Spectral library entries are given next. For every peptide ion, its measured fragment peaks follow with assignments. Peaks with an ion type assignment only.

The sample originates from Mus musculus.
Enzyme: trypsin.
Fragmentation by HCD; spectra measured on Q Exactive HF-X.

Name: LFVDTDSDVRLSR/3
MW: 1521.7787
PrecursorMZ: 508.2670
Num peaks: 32
112.088 19 Imm-R-NH3
120.081 571 Imm-F
175.119 85 y1
187.108 42 int VD-CO
189.087 16 int DT-CO
215.102 46 int VD
217.082 29 int DT
219.149 74 int FV-CO
233.165 606 a2
247.144 24 int FV
261.159 229 b2
315.706 462 y5++
332.108 13 int DTD
373.221 16 y6++
375.236 42 y3
407.728 13 y7-H2O++
416.735 267 y7++
474.250 35 y8++
514.305 20 y4-NH3
515.769 23 y9-H2O++
516.265 17 y9-NH3++
524.773 467 y9++
573.279 39 y10-H2O++
582.286 513 y10++
613.377 18 y5-NH3
630.407 44 y5
631.820 999 y11++
696.348 20 y12-H2O++
705.354 322 y12++
728.401 15 y6-NH3
815.439 39 y7-NH3
930.456 18 y8-NH3
Certainty: high

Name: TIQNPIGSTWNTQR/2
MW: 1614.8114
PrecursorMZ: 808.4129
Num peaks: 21
175.119 136 y1
187.144 503 a2
215.115 78 int QN-CO
215.139 225 b2
242.150 75 int IQ
243.108 331 int QN
258.144 64 int IGS
343.197 190 b3
457.240 126 b4
518.267 85 y4
580.296 155 y10++
692.346 140 y12-H2O++
704.342 149 y5
805.392 223 y6
892.427 235 y7
949.444 608 y8
1062.534 214 y9
1141.562 67 y10-H2O
1159.585 999 y10
1273.631 318 y11
1401.671 93 y12
Certainty: high